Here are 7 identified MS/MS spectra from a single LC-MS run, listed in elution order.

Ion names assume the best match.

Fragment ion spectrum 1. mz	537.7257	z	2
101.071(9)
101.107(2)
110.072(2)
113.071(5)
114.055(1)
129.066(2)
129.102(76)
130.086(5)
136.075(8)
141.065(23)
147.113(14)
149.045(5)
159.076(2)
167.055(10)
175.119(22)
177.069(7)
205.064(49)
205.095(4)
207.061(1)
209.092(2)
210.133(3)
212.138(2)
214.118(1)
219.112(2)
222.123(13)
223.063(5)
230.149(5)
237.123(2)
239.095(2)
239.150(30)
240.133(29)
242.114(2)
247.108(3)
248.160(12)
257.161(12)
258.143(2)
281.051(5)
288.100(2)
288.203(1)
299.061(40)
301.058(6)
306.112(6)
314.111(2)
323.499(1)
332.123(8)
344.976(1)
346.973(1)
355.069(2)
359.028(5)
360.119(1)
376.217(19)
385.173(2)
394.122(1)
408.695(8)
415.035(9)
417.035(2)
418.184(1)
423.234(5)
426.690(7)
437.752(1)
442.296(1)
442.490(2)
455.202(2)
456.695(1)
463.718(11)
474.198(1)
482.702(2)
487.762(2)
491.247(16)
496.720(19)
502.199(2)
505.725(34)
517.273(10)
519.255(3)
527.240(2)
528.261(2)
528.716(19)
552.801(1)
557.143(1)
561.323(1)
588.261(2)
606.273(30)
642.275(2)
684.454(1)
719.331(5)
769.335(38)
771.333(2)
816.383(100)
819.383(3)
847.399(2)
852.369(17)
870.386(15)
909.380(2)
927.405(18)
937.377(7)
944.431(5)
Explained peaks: 147.113 = y1 +K, 248.160 = y2 +T, 376.217 = y4 +GA, 491.247 = y5 +D, 606.273 = y6 +D, 769.335 = y7 +Y, 385.173 = y7++, 870.386 = y8 +T, 927.405 = y9 +G, 205.064 = b2 +M(+15.99)G, 306.112 = b3 +T, 129.102 = y1-H2O, 130.086 = y1-NH3, 230.149 = y2-H2O, 237.123 = y5-H2O++, 588.261 = y6-H2O, 852.369 = y8-H2O, 426.690 = y8-H2O++, 455.202 = y9-H2O++, 141.065 = b2-CH4SO, 242.114 = b3-CH4SO, 288.100 = b3-H2O, 177.069 = a2, 505.725 = p-CH4SO++, 528.716 = p-H2O++, 394.122 = internal-YDD, 101.107 = K immonium, 136.075 = Y immonium
Putative IDs:
  M(+15.99)GTYDDGATK (99%)
Protein match: Protein FAM3C (FAM3C, Q92520)

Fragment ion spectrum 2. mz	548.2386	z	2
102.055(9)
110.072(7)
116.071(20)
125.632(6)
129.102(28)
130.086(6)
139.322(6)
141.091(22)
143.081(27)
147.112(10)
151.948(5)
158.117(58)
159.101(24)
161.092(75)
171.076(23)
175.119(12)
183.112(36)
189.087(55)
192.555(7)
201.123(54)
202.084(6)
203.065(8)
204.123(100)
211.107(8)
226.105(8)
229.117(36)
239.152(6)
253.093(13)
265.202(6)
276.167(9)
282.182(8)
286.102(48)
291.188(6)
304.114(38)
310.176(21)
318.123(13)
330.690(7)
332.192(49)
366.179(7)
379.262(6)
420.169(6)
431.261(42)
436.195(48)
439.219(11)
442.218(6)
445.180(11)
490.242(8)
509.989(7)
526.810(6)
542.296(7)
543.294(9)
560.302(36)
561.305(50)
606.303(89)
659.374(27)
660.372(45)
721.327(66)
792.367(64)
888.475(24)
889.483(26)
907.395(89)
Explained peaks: 175.119 = y1 +R, 276.167 = y2 +T, 436.195 = y3 +C(+57.02), 606.303 = y5 +GL, 721.327 = y6 +D, 792.367 = y7 +A, 907.395 = y8 +D, 189.087 = b2 +TS, 304.114 = b3 +D, 171.076 = b2-H2O, 286.102 = b3-H2O, 161.092 = a2
Putative IDs:
  TSDADGLC(+57.02)TR (99%)
Protein match: Tyrosine-protein kinase CSK (CSK, P41240)

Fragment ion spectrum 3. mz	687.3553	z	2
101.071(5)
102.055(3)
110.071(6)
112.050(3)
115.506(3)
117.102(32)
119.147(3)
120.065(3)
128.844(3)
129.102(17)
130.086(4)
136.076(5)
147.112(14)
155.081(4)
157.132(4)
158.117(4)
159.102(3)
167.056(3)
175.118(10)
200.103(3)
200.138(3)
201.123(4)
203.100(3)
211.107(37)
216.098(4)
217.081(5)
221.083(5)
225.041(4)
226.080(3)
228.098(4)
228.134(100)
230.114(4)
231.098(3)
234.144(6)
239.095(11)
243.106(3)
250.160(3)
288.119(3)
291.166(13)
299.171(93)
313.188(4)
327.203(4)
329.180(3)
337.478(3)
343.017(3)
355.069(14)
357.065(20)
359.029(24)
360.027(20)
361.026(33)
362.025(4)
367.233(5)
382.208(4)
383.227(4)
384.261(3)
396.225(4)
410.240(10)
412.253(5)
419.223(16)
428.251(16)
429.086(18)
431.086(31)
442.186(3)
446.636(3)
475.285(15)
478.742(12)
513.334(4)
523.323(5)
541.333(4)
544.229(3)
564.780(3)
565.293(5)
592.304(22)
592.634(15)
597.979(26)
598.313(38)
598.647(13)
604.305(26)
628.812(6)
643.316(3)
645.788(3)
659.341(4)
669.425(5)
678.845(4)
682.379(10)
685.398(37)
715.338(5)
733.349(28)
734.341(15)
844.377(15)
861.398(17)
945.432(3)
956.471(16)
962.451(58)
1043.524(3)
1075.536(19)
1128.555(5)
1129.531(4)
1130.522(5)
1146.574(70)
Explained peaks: 147.112 = y1 +K, 234.144 = y2 +S, 291.166 = y3 +G, 419.223 = y5 +GA, 604.305 = y7 +GQ, 733.349 = y8 +E, 861.398 = y9 +Q, 962.451 = y10 +T, 1075.536 = y11 +L, 1146.574 = y12 +A, 228.134 = b2 +VQ, 299.171 = b3 +A, 412.253 = b4 +L, 129.102 = y1-H2O, 130.086 = y1-NH3, 715.338 = y8-H2O, 844.377 = y9-NH3, 945.432 = y10-NH3, 1128.555 = y12-H2O, 1129.531 = y12-NH3, 564.780 = y12-H2O++, 628.812 = y13-H2O++, 211.107 = b2-NH3, 200.138 = a2, 384.261 = a4, 678.845 = p-NH3++, 200.103 = internal-QA, 216.098 = internal-AGS, 230.114 = internal-TQ, 243.106 = internal-GQG, 313.188 = internal-QAL, 101.071 = Q immonium, 102.055 = E immonium
Putative IDs:
  VQALTQEGQGAGSK (99%)
Protein match: Ephrin type-A receptor 2 (EPHA2, P29317)

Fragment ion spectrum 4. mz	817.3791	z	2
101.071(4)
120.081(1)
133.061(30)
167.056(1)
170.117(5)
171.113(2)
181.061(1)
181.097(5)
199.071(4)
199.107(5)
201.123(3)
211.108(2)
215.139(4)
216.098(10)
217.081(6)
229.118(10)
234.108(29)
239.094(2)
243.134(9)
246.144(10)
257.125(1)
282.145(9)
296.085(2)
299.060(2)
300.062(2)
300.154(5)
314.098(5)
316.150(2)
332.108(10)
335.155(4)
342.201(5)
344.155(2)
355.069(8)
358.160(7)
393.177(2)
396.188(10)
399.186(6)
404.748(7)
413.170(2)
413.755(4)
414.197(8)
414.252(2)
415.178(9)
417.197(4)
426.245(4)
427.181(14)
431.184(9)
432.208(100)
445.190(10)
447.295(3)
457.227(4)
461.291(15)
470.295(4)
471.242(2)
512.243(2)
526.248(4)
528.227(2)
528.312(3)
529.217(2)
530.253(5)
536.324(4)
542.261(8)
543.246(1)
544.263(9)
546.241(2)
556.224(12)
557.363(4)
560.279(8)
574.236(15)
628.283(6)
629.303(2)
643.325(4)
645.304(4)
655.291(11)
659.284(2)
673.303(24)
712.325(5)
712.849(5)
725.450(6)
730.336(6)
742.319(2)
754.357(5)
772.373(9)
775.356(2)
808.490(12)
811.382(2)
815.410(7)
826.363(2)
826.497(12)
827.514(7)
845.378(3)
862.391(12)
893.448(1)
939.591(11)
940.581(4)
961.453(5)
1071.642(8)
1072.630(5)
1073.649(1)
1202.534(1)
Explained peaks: 133.061 = y1 +N, 234.108 = y2 +T, 335.155 = y3 +T, 432.208 = y4 +P, 775.356 = y7 +SQQ, 862.391 = y8 +S, 961.453 = y9 +V, 217.081 = b2 +ES, 332.108 = b3 +D, 445.190 = b4 +L, 574.236 = b5 +E, 673.303 = b6 +V, 772.373 = b7 +V, 216.098 = y2-H2O, 414.197 = y4-H2O, 415.178 = y4-NH3, 542.261 = y5-H2O, 543.246 = y5-NH3, 199.071 = b2-H2O, 314.098 = b3-H2O, 427.181 = b4-H2O, 556.224 = b5-H2O, 655.291 = b6-H2O, 754.357 = b7-H2O, 417.197 = a4, 546.241 = a5, 645.304 = a6, 171.113 = internal-PT-CO, 181.097 = internal-PT-H2O, 199.107 = internal-PT, 201.123 = internal-DL-CO, 215.139 = internal-LE-CO, 229.118 = internal-DL, 243.134 = internal-LE, 257.125 = internal-QQ, 282.145 = internal-PTT-H2O, 300.154 = internal-PTT, 316.150 = internal-SDL, 342.201 = internal-LEV, 344.155 = internal-SQQ, 358.160 = internal-DLE, 431.184 = internal-SSQQ, 457.227 = internal-DLEV, 101.071 = Q immonium
Putative IDs:
  ESDLEVVSSQQPTTN (99%)
Protein match: C2 domain-containing protein 5 (C2CD5, Q86YS7)

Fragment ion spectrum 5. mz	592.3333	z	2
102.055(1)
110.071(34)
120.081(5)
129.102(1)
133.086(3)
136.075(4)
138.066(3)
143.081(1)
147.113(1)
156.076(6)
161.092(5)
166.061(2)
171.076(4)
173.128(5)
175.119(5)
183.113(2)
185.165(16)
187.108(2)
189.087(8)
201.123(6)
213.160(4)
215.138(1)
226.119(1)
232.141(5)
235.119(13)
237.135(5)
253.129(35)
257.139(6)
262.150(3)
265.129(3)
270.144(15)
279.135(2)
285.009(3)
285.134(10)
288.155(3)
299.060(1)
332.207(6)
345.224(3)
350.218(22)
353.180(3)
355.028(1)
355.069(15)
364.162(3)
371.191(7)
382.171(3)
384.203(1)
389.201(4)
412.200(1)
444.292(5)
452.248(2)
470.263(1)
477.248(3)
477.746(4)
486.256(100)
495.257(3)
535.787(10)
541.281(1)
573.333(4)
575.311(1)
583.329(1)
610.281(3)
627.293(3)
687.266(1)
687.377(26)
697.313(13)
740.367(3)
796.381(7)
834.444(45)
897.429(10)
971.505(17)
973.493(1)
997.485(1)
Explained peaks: 175.119 = y1 +R, 232.141 = y2 +G, 345.224 = y3 +I, 444.292 = y4 +V, 573.333 = y5 +E, 687.377 = y6 +N, 834.444 = y7 +F, 971.505 = y8 +H, 486.256 = y8++, 535.787 = y9++ +V, 213.160 = b2 +IV, 350.218 = b3 +H, 740.367 = b6 +FNE, 477.248 = y8-H2O++, 477.746 = y8-NH3++, 332.207 = b3-H2O, 185.165 = a2, 583.329 = p-H2O++, 237.135 = internal-VH, 257.139 = internal-HF-CO, 285.134 = internal-HF, 384.203 = internal-VHF, 102.055 = E immonium, 110.071 = H immonium, 120.081 = F immonium
Putative IDs:
  IVHFNEVIGR (99%)
Protein match: Hepatocyte growth factor receptor (MET, P08581)
Probably co-isolated: TSVTVSDLEPH, charge 2, m/z 592.79; its peaks: 156.076 = y1, 189.087 = b2, 253.129 = y2, 288.155 = b3, 382.171 = y3, 389.201 = b4, 495.257 = y4, 610.281 = y5, 697.313 = y6, 796.381 = y7, 897.429 = y8

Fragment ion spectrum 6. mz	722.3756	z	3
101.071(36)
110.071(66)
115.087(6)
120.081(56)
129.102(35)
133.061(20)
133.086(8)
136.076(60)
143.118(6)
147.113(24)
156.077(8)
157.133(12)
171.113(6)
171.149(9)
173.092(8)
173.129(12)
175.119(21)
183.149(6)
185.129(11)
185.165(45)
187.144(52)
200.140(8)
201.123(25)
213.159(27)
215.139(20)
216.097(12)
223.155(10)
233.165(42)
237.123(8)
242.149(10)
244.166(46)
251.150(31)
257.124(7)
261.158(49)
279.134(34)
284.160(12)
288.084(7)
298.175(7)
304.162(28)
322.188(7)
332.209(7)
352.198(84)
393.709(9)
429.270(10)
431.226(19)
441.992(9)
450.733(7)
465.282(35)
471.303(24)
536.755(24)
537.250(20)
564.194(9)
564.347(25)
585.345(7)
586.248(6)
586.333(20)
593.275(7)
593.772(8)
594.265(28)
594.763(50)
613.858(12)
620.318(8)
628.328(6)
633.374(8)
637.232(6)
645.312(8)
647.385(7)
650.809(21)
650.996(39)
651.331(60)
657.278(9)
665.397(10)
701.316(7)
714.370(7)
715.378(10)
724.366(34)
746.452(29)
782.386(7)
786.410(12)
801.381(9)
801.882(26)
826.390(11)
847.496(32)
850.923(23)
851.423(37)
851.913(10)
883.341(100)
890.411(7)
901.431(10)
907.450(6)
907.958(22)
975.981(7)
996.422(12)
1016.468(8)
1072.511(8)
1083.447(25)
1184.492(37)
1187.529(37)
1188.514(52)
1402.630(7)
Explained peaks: 147.113 = y1 +K, 244.166 = y2 +P, 471.303 = y4 +AR, 586.333 = y5 +N(+0.98), 715.378 = y6 +E, 786.410 = y7 +A, 393.709 = y7++, 901.431 = y8 +D, 1016.468 = y9 +D, 537.250 = y10++ +G, 1187.529 = y11 +N, 594.265 = y11++, 650.809 = y12++ +I, 801.381 = y15++ +TVT, 850.923 = y16++ +V, 975.981 = y18++ +HI, 650.996 = y18+++, 215.139 = b2 +TI, 352.198 = b3 +H, 465.282 = b4 +I, 564.347 = b5 +V, 665.397 = b6 +T, 129.102 = y1-H2O, 647.385 = b6-H2O, 746.452 = b7-H2O, 847.496 = b8-H2O, 187.144 = a2, 288.084 = internal-GDD, 110.071 = H immonium, 651.331 = y18+++ iso1, 851.423 = y16++ iso1
Putative IDs:
  TIHIVTVTINGDDAEN(+0.98)ARPK (99%)
Protein match: ADP-sugar pyrophosphatase (NUDT5, Q9UKK9)

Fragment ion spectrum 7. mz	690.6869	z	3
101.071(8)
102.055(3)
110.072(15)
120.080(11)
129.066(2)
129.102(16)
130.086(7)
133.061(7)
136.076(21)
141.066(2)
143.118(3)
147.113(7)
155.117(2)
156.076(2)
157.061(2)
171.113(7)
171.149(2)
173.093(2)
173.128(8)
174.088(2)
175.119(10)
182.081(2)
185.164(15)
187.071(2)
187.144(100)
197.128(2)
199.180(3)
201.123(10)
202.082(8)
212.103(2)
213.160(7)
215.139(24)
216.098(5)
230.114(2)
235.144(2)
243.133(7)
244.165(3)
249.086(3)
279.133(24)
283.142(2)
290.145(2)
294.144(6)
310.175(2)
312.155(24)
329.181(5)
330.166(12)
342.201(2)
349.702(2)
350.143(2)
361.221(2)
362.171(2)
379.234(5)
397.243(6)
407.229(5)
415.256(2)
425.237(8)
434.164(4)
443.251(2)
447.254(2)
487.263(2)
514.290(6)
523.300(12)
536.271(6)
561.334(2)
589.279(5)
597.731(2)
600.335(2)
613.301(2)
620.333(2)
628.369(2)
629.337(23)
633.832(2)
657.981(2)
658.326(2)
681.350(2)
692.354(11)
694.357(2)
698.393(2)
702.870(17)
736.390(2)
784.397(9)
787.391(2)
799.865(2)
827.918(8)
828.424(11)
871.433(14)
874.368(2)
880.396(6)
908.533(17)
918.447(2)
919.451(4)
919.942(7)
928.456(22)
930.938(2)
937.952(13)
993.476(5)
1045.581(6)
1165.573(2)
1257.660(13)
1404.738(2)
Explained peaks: 175.119 = y1 +R, 361.221 = y3 +SV, 561.334 = y5 +SI, 698.393 = y6 +H, 349.702 = y6++, 908.533 = y8 +PL, 1045.581 = y9 +H, 523.300 = y9++, 1257.660 = y11 +PD, 629.337 = y11++, 1404.738 = y12 +F, 702.870 = y12++, 784.397 = y13++ +Y, 827.918 = y14++ +S, 871.433 = y15++ +S, 928.456 = y16++ +N, 215.139 = b2 +TI, 329.181 = b3 +N, 514.290 = y9-H2O++, 620.333 = y11-H2O++, 694.357 = y12-NH3++, 919.451 = y16-H2O++, 919.942 = y16-NH3++, 197.128 = b2-H2O, 312.155 = b3-NH3, 187.144 = a2, 173.128 = internal-SI-CO, 174.088 = internal-NS-CO, 201.123 = internal-SI, 202.082 = internal-NS, 350.143 = internal-PDH, 110.072 = H immonium, 120.080 = F immonium, 136.076 = Y immonium, 828.424 = y14++ iso1
Putative IDs:
  TINSSYFPDHPLHSISVR (99%)
Protein match: Hepatocyte growth factor receptor (MET, P08581)

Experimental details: organism=Homo sapiens. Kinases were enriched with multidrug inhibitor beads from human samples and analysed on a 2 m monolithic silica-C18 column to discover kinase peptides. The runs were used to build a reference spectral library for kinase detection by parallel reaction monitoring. Conditions of this sample: extract: multidrug inhibitor bead kinase enrichment; method: 2 m monolithic silica-C18 column, Q Exactive. The spectra were recorded with HCD fragmentation.